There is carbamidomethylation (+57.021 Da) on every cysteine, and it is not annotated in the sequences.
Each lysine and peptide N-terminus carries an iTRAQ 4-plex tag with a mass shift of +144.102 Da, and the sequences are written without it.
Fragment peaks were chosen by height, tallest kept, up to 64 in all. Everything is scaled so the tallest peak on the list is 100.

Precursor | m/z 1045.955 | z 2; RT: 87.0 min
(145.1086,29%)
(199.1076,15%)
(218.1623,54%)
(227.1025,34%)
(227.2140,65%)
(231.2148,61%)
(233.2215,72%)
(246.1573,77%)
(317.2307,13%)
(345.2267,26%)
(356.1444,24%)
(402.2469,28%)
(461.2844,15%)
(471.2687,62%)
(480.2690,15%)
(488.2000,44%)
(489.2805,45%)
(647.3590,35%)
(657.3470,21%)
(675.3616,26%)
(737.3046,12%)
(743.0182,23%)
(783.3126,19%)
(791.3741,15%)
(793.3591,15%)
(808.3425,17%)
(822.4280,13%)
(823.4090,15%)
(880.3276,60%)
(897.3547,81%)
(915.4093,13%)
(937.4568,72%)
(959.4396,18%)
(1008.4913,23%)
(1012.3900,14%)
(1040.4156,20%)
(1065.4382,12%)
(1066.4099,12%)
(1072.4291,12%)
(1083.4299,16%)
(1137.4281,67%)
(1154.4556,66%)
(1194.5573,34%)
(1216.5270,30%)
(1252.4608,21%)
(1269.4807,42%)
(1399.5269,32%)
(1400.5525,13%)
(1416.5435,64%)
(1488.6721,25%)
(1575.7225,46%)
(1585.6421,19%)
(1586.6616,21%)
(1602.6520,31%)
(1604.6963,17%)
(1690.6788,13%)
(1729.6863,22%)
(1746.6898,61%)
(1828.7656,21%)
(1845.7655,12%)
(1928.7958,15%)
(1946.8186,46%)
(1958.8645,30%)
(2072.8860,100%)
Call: TVGSWFDAADAAASSPEEN with a sodium ion in place of a proton (+21.982 Da); the site is not settled
Probability: 90%
Protein match: Probable GTP-binding protein EngB (engB, O05132) | Observed mass: 2089.895 Da
What each peak is:
* 145.1086 = cleaved tag
* 218.1623 = a1
* 246.1573 = b1
* 317.2307 = a2
* 345.2267 = b2
* 402.2469 = b3
* 461.2844 = a4
* 471.2687 = b4-H2O
* 489.2805 = b4
* 657.3470 = b5-H2O
* 675.3616 = b5
* 822.4280 = b6
* 880.3276 = y9-NH3
* 897.3547 = y9
* 937.4568 = b7
* 1008.4913 = b8
* 1012.3900 = y10
* 1066.4099 = y11-NH3
* 1083.4299 = y11
* 1137.4281 = y12-NH3
* 1154.4556 = y12
* 1194.5573 = b10
* 1252.4608 = y13-NH3
* 1269.4807 = y13
* 1399.5269 = y14-NH3
* 1416.5435 = y14
* 1602.6520 = y15
* 1729.6863 = y17-NH3
* 1746.6898 = y17
* 1845.7655 = y18
* 1958.8645 = b18

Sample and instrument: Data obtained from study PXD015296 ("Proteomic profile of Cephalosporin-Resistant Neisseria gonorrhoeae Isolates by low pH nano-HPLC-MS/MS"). The biological material was derived from Neisseria gonorrhoeae. Recorded for this sample: material: cells; medium: GC agar; time: 20 h growth; extract: whole-cell lysate, tryptic peptides; itraq channels: reference strain ATCC 49226 (114) and three cephalosporin-resistant clinical isolates (115, 116, 117). For digestion, trypsin was used. The instrument in this experiment was Q Exactive.